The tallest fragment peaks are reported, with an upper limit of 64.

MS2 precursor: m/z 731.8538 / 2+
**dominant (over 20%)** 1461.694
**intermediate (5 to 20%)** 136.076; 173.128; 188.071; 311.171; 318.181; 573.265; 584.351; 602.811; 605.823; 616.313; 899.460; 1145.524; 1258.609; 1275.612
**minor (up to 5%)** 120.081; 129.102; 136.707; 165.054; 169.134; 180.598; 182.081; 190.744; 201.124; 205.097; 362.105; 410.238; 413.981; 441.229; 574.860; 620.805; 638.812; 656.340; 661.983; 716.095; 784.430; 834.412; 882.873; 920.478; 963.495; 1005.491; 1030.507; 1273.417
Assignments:
* 205.097 = y1
* 318.181 = y2
* 441.229 = b7-H2O++
* 573.265 = b9++
* 602.811 = y9++
* 620.805 = b10-H2O++
* 656.340 = b5
* 784.430 = b6
* 899.460 = b7
* 1030.507 = b8
* 1145.524 = b9
* 1258.609 = b10
Proposed sequence: EEQRIKDMDLW, very high, 99%
Calculated mass: 1461.6922 Da
Bond coverage: 7 of 10
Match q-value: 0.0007
Protein: Eukaryotic translation initiation factor 3 subunit A (EIF3A, Q14152)
Organism: Homo sapiens
Measured neutral mass: 1461.693 Da
Order taken from the database: Q3-I5

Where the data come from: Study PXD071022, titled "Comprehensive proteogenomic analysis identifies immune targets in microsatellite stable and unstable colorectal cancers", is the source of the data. The sample is from Homo sapiens. Which protease was used? None; the peptides were measured undigested. Acquired on Orbitrap Ascend.